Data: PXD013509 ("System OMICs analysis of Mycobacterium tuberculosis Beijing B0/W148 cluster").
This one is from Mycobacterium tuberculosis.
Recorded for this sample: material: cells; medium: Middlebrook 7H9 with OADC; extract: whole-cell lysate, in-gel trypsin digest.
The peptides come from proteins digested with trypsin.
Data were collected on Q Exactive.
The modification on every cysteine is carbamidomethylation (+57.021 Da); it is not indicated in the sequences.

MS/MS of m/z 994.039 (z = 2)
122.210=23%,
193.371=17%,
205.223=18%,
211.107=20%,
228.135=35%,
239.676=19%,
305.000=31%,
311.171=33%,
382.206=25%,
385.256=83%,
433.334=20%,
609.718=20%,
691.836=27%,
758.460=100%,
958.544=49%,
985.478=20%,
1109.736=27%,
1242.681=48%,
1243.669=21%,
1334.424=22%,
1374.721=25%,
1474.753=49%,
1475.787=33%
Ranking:
  VQTAITMGQVAEPYLPLR: probable
PTMs: none
Monoisotopic mass: 1986.0608 Da
Bonds covered: 6 of 17
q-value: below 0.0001
Protein match: Uridylate kinase (pyrH, P9WHK5)
Protein's organism: Mycobacterium tuberculosis
Annotation: {"b2-NH3": 211.11, "b2": 228.14, "b3-H2O": 311.17, "b4-H2O": 382.21, "y3": 385.26, "y6": 758.46, "y8": 958.54, "y11": 1242.68, "y13": 1474.75}